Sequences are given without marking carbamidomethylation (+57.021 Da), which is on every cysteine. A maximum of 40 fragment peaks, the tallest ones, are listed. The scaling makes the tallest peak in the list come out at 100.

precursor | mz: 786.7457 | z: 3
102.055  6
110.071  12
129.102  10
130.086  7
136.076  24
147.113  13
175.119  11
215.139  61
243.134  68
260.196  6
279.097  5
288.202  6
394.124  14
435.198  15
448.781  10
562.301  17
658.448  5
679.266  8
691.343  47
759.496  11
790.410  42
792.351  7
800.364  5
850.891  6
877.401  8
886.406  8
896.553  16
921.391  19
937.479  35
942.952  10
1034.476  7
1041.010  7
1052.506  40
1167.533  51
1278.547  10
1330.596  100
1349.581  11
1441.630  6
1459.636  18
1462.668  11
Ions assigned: 147.11 [y1], 260.20 [y2], 658.45 [y6], 759.50 [y7], 896.55 [y8], 448.78 [y8++], 435.20 [b3], 679.27 [b5], 792.35 [b6], 921.39 [b7], 1034.48 [b8], 1278.55 [b10], 1349.58 [b11], 1462.67 [b12], 800.36 [b13++], 850.89 [b14++], 886.41 [b15++], 942.95 [b16++], 129.10 [y1-H2O], 130.09 [y1-NH3], 877.40 [b15-H2O++], 1041.01 [b18-H2O++], 102.06 [imm E], 110.07 [imm H], 136.08 [imm Y]
Interpretation: RYN(+0.98)EDLELEDAIHTAILTLK (high)
Modified residues: deamidation on N3 | Chemical formula: C104H168N26O36 | Theoretical neutral mass: 2357.2115 Da | Precursor error: +1.6 ppm | Bond coverage: 14 of 19 | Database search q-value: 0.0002 | Organism: Homo sapiens | Residues the ladder does not order: R1-N3, E4-D5, E9-D10, L17-T18

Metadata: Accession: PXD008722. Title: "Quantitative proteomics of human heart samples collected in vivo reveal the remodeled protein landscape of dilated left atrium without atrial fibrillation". Species sampled: Homo sapiens. Experimental condition: material: right atrium biopsy; clinical group: mitral valve regurgitation; fraction: 10. The digestion used trypsin. Run on Q Exactive, fragmented with HCD.